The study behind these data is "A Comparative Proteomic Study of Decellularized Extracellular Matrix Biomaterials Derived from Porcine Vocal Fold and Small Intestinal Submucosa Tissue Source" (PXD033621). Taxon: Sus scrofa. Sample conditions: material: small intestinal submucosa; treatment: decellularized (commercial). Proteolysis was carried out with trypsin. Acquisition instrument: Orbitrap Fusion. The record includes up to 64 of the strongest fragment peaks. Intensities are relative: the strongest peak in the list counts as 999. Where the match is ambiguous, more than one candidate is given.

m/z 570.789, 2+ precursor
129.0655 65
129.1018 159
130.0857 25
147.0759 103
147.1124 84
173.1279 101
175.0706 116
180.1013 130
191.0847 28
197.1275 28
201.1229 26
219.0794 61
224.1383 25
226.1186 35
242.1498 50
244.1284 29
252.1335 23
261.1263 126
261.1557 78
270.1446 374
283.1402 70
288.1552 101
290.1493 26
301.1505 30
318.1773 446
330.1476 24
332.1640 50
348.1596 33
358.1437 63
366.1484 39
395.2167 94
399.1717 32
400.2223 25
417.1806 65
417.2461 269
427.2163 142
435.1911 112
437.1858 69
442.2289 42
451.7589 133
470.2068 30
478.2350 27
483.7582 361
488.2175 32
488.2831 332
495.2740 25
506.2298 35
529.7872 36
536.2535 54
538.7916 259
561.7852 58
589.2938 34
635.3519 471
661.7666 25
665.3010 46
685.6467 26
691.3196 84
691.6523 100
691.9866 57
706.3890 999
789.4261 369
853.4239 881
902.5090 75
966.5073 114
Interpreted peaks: y1-H2O 129.1018, y1-NH3 130.0857, a2 147.0759, y1 147.1124, internal-SI-CO 173.1279, b2 175.0706, internal-M(ox)A-CO 191.0847, internal-SI 201.1229, internal-M(ox)A 219.0794, y2-NH3 244.1284, internal-IM(ox) 261.1263, y2 261.1557, b3-H2O 270.1446, b3 288.1552, internal-AFA 290.1493, y3-NH3 301.1505, y3 318.1773, internal-SIM(ox)-H2O 330.1476, internal-IM(ox)A 332.1640, internal-SIM(ox) 348.1596, internal-M(ox)AF 366.1484, y8-CH4SO^2 395.2167, y4-NH3 400.2223, b4-H2O 417.1806, y4 417.2461, y8^2 427.2163, b4 435.1911, internal-M(ox)AFA 437.1858, b5-CH4SO 442.2289, y9-CH4SO^2 451.7589, a5 478.2350, y9^2 483.7582, b5-H2O 488.2175, y5 488.2831, b5 506.2298, parent-CH4SO^2 538.7916, parent-H2O^2 561.7852, y6 635.3519, y7 706.3890, y8-CH4SO 789.4261, y8 853.4239, y9-CH4SO 902.5090, y9 966.5073
Ranked matches:
- SSIM(ox)AFAVGNK [99%]
Elemental formula: C49H81N13O16S
Theoretical neutral mass: 1139.5645 Da
Explained intensity: 87%
Bonds covered: 9 of 10
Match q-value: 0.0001
Observed mass: 1139.563 Da
Order not shown by the fragments: none